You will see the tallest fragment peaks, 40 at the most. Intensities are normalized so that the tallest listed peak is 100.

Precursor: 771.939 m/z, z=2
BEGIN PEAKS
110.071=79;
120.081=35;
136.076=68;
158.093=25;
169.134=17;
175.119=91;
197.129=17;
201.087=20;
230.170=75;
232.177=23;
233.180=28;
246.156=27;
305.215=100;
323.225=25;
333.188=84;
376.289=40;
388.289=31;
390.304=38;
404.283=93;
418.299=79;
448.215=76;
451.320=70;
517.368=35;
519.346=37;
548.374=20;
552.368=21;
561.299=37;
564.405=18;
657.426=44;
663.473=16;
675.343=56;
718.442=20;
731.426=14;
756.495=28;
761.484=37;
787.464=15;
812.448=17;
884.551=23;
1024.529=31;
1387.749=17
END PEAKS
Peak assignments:
y1+	451.320
y2+	552.368
y4+	812.448
y6+	1024.529
b1+	418.299
b2+	519.346
b4+	731.426
a1+	390.304
cleaved tag	305.215
Possible identities:
1. (tmtpro)-LTPDMETK(tmtpro) (high)
Elemental formula: C55[13C]14H117N11[15N]4O21S | Monoisotopic mass: 1541.8620 Da | Explained intensity: 25% | Source protein: Integrator complex subunit 3 (INTS3, Q68E01) | Residues: 306-313 | Measured neutral mass: 1541.863 Da

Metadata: The sample analysed here came from Homo sapiens. The proteins underwent trypsin digestion. Acquisition details: instrument Orbitrap Exploris 480, fragmentation HCD.